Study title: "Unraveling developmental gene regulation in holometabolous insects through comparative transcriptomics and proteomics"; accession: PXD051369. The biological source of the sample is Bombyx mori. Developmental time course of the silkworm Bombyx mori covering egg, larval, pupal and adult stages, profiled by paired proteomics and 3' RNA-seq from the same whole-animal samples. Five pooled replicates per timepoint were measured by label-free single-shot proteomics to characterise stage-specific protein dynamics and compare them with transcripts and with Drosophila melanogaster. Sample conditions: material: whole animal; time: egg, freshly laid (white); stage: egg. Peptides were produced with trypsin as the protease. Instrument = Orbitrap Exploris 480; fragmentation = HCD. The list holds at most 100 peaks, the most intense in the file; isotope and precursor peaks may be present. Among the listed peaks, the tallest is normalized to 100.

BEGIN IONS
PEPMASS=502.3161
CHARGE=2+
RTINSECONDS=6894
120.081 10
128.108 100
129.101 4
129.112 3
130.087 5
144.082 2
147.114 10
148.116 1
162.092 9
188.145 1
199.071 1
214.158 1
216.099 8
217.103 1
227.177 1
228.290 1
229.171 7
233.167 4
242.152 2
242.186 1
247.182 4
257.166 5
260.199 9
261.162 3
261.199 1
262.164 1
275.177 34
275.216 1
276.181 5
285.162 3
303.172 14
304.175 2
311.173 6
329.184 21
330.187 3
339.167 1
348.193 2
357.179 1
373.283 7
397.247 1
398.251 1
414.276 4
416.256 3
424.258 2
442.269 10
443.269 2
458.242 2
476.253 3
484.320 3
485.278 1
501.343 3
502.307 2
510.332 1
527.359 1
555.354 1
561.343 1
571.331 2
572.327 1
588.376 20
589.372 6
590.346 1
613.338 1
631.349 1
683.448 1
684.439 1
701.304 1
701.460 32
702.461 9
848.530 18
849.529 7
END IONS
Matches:
#1 (ac)-IFLSQLLK [highly likely]
Chemical formula: C49H82N10O12
Mass error: +6.2 ppm
Bond coverage: 6 of 7
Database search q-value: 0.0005
Measured neutral mass: 1002.618 Da
Stretches of unproven order: S4-Q5
Marked peaks: immonium F = 120.08; a1 = 128.11; a1 iso1 = 129.11; y1-NH3 = 130.09; y1 = 147.11; y1 iso1 = 148.12; QL-CO internal = 214.16; SQ internal = 216.10; SQ internal iso1 = 217.10; LL internal = 227.18; FL-CO internal = 233.17; QL internal = 242.15; y2-H2O = 242.19; y2 = 260.20; FL internal = 261.16; FL internal iso1 = 262.16; a2 = 275.18; a2 iso1 = 276.18; b2-H2O = 285.16; b2 = 303.17; b2 iso1 = 304.18; LSQ-H2O internal = 311.17; LSQ internal = 329.18; LSQ internal iso1 = 330.19; FLS internal = 348.19; y3 = 373.28; b3 = 416.26; LSQL internal = 442.27; LSQL internal iso1 = 443.27; FLSQ internal = 476.25; y4-NH3 = 484.32; b4-H2O = 485.28; y5 = 588.38; b5-H2O = 613.34; b5 = 631.35; y6-H2O = 683.45; y6-NH3 = 684.44; y6 = 701.46; y6 iso1 = 702.46; y7 = 848.53; y7 iso1 = 849.53